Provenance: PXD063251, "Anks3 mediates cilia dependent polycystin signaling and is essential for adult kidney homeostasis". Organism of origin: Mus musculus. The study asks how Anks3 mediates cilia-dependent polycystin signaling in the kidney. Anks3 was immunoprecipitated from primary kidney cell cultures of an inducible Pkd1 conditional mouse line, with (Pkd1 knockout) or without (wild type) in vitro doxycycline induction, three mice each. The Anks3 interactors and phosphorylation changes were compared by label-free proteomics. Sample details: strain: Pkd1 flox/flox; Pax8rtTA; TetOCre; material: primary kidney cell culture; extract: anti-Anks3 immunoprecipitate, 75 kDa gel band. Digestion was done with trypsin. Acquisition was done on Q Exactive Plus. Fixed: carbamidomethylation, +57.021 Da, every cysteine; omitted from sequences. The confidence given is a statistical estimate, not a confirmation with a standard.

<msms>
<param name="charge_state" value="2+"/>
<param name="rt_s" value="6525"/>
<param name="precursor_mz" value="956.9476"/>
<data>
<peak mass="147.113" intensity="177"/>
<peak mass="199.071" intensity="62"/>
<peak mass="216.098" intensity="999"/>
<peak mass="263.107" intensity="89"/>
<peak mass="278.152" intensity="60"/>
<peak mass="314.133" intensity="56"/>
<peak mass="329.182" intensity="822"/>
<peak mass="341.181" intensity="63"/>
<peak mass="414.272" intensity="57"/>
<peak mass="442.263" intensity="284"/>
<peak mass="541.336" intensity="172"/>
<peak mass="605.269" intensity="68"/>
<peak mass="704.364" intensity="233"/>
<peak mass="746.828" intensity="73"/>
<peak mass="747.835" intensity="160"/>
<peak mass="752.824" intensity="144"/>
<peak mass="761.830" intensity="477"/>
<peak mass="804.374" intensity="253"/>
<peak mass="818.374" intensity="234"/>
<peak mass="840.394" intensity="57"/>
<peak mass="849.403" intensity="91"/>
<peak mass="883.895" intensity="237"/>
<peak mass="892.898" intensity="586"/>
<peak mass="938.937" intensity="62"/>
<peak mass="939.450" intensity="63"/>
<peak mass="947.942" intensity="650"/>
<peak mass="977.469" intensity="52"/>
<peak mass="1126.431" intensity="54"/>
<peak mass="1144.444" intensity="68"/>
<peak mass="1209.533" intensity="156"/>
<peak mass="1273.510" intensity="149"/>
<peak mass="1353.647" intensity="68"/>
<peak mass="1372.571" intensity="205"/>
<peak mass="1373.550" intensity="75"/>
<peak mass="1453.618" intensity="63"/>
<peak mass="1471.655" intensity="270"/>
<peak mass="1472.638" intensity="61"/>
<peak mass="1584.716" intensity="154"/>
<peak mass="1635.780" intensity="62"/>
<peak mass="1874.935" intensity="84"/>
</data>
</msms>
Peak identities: 147.113 y1, 278.152 y2, 704.364 y6, 977.469 y9, 1144.444 y10, 1372.571 y12, 1584.716 y14, 849.403 y15++, 216.098 b2, 329.182 b3, 442.263 b4, 541.336 b5, 1209.533 b11, 1126.431 y10-H2O, 1453.618 y13-H2O, 840.394 y15-H2O++, 199.071 b2-NH3, 414.272 a4, 947.942 prec-H2O++, 314.133 int SEP
First choice: SQLIVVEEGSEPSELMK with a calcium ion in place of two protons (+37.947 Da) (unlocalised)
Est. probability: 0.90
Competing matches: none
Organism: Mus musculus
Precursor neutral mass: 1911.881 Da